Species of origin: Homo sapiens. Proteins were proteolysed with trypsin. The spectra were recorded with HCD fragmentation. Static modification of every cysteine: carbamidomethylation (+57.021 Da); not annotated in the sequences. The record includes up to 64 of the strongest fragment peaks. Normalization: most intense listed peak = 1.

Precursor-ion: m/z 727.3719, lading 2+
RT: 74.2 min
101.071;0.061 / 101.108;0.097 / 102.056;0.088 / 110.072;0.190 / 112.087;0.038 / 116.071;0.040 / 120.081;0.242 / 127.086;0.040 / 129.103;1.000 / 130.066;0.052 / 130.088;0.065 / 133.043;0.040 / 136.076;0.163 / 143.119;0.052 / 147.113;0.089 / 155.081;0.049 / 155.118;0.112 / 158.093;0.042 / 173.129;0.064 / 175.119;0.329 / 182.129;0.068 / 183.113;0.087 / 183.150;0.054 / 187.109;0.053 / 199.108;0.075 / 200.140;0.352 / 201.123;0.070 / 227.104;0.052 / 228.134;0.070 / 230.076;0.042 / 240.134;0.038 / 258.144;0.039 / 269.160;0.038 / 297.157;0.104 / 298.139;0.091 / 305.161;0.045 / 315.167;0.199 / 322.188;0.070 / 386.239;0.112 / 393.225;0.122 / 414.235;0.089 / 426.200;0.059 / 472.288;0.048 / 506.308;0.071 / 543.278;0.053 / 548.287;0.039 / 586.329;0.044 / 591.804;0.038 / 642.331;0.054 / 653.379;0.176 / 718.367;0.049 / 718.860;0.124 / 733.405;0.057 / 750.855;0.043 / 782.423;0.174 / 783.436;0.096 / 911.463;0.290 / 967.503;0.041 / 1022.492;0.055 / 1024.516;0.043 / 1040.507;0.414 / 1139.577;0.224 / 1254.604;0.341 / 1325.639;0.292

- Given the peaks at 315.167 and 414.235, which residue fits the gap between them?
  The spacing of 99.068 matches valine (V), whose residue mass is 99.068.

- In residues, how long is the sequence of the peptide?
  Peptide length = 12 residues.

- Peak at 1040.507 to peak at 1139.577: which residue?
  Gap: 99.070 | Match: valine (V) | Residue mass: 99.068

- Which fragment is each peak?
  y1+: 175.119
y2+: 322.188
y3+: 393.225
y4+: 506.308
y5+: 653.379
y6+: 782.423
y7+: 911.463
y8+: 1040.507
y9+: 1139.577
y10+: 1254.604
y11+: 1325.639
b2+: 200.140
b3+: 315.167
b4+: 414.235
b5+: 543.278
y1-NH3+: 158.093
y2-NH3+: 305.161
y8-H2O+: 1022.492
b2-H2O+: 182.129
b2-NH3+: 183.113
b3-H2O+: 297.157
b3-NH3+: 298.139
a1+: 101.108
a4+: 386.239
precursor-H2O++: 718.367
precursor-NH3++: 718.860
immonium E: 102.056
immonium R-NH3: 112.087
immonium F: 120.081

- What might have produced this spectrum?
  KADVEEEFLAFR
Assignment confidence: 99%
Other contenders: none in contention

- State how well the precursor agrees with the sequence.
  The calculated m/z is 727.3697, so the error is +3.0 ppm.

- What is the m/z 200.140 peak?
  Identity of m/z 200.140: b2+ - the first 2 residues (KA), charge 1+.